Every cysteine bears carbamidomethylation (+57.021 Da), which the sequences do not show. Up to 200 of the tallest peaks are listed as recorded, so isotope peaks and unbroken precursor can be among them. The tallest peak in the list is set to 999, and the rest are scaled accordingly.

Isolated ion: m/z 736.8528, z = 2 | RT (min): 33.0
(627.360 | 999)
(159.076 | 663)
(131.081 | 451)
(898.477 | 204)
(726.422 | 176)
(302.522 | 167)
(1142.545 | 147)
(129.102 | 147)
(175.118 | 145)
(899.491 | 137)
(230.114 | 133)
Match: SAATDEGDVPGQVAR
Reliability: 0.99
Calculated monoisotopic mass: 1471.6903 Da; Mass error: +0.5 ppm; Share of listed intensity explained: 87%; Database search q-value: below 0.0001; Neutral mass: 1471.691 Da; Order taken from the database: S1-A2, D5-E6, G7-D8, P10-A14
Marked peaks: 131.081 (a2) | 159.076 (b2) | 175.118 (y1) | 230.114 (b3) | 627.360 (y6) | 726.422 (y7) | 898.477 (y9) | 1142.545 (y11)

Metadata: Material from Microbacterium sp. LEw-1055 was analysed. Sample conditions: strain: Viu22. Peptides were generated by digestion with trypsin. Mass spectrometer used: Q Exactive HF.